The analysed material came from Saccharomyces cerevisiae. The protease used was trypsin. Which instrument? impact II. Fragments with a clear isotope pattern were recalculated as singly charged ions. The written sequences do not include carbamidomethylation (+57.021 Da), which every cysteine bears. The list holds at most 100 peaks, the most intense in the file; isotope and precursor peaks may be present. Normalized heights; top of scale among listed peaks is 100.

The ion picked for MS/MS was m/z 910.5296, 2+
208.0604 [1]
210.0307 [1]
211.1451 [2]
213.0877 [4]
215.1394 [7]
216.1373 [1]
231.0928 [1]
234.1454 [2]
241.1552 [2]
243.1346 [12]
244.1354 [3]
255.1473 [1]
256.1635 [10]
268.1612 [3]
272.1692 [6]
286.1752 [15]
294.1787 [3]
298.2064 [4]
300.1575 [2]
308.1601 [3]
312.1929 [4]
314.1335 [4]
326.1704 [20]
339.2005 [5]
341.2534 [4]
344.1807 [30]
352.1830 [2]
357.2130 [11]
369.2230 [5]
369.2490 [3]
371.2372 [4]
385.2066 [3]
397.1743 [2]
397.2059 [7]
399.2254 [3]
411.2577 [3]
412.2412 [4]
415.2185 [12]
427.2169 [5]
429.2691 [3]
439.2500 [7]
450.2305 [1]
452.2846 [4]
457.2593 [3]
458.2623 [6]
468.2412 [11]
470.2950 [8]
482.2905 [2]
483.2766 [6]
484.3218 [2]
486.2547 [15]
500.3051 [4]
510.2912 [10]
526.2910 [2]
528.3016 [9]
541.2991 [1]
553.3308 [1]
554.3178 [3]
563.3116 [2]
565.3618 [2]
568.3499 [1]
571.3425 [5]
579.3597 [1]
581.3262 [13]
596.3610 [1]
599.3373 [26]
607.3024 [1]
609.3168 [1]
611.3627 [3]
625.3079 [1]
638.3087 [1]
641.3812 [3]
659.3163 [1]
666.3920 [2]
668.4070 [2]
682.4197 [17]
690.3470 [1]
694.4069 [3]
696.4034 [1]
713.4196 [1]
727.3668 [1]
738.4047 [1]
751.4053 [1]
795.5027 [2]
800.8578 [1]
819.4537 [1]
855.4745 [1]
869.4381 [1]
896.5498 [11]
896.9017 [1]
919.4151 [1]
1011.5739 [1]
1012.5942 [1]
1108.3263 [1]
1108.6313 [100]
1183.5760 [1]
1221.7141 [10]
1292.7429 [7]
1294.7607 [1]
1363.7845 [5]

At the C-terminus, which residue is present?
That is arginine (R).

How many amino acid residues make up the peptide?
Its length is 17 residues.

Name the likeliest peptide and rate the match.
LETLAAIPDTLPTLVPR - firm, 99%

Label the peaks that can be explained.
211.1451 internal IP, 213.0877 internal PD, 215.1394 a2, 243.1346 b2, 244.1354 b2 iso1, 255.1473 y2-NH3, 256.1635 internal LAA, 272.1692 y2, 286.1752 internal TLA, 314.1335 internal PDT, 326.1704 b3-H2O, 344.1807 b3, 357.2130 internal TLAA, 369.2490 internal LAAI, 371.2372 y3, 397.2059 internal AIPD, 411.2577 internal PTLV, 415.2185 internal ETLA, 427.2169 internal IPDT, 429.2691 a4, 439.2500 b4-H2O, 457.2593 b4, 484.3218 y4, 500.3051 a5, 510.2912 b5-H2O, 528.3016 b5, 571.3425 a6, 581.3262 b6-H2O, 599.3373 b6, 611.3627 y11²⁺, 682.4197 y6, 694.4069 b7-H2O, 795.5027 y7, 896.5498 y8, 1011.5739 y9, 1108.6313 y10, 1221.7141 y11, 1292.7429 y12, 1363.7845 y13